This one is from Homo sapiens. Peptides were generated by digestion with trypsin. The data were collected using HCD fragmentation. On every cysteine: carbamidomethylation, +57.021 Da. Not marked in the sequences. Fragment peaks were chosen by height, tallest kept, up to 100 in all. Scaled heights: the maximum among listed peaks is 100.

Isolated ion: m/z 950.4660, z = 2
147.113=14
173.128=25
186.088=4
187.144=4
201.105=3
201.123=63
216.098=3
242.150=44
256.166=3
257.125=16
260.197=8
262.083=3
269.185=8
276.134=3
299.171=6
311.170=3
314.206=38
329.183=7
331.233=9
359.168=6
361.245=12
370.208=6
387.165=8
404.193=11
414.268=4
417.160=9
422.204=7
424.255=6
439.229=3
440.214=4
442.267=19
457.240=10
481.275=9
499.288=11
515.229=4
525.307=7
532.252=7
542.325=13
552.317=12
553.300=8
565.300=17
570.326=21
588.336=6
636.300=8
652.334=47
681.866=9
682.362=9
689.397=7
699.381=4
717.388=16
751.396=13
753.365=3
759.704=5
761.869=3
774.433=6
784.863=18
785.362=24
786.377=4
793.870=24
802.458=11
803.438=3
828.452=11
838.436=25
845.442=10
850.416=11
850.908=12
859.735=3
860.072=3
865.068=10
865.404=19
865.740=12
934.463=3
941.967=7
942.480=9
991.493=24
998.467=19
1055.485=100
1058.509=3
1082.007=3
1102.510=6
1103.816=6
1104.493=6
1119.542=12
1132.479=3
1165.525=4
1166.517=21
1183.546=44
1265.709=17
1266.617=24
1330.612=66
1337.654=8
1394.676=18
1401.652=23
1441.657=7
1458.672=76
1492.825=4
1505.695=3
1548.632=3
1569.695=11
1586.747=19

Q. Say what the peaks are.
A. 147.113 y1 +K, 260.197 y2 +L, 361.245 y3 +T, 565.300 y5 +GM[Oxidation], 652.334 y6 +S, 751.396 y7 +V, 838.436 y8 +S, 998.467 y9 +C, 1055.485 y10 +G, 1183.546 y11 +Q, 1330.612 y12 +F, 1401.652 y13 +A, 1458.672 y14 +G, 1586.747 y15 +Q, 793.870 y15++, 850.416 y16++ +I, 201.123 b2 +SL, 314.206 b3 +I, 442.267 b4 +Q, 499.288 b5 +G, 570.326 b6 +A, 717.388 b7 +F, 845.442 b8 +Q, 588.336 y6-CH4SO, 774.433 y8-CH4SO, 934.463 y9-CH4SO, 991.493 y10-CH4SO, 1119.542 y11-CH4SO, 1165.525 y11-H2O, 1166.517 y11-NH3, 1266.617 y12-CH4SO, 1337.654 y13-CH4SO, 1394.676 y14-CH4SO, 1441.657 y14-NH3, 1569.695 y15-NH3, 761.869 y15-CH4SO++, 784.863 y15-H2O++, 785.362 y15-NH3++, 424.255 b4-H2O, 481.275 b5-H2O, 552.317 b6-H2O, 553.300 b6-NH3, 699.381 b7-H2O, 173.128 a2, 689.397 a7, 941.967 prec-NH3++, 186.088 int QG, 242.150 int IQ, 257.125 int QGA, 276.134 int FQ, 299.171 int IQG, 370.208 int IQGA, 404.193 int QGAF

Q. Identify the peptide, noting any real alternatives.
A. SLIQGAFQGCSVSGM[Oxidation]TLK 0.99

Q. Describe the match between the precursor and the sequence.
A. Calculated m/z 950.4688 implies an error of -2.9 ppm.

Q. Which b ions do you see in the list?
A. b2, b3, b4, b5, b6, b7 and b8.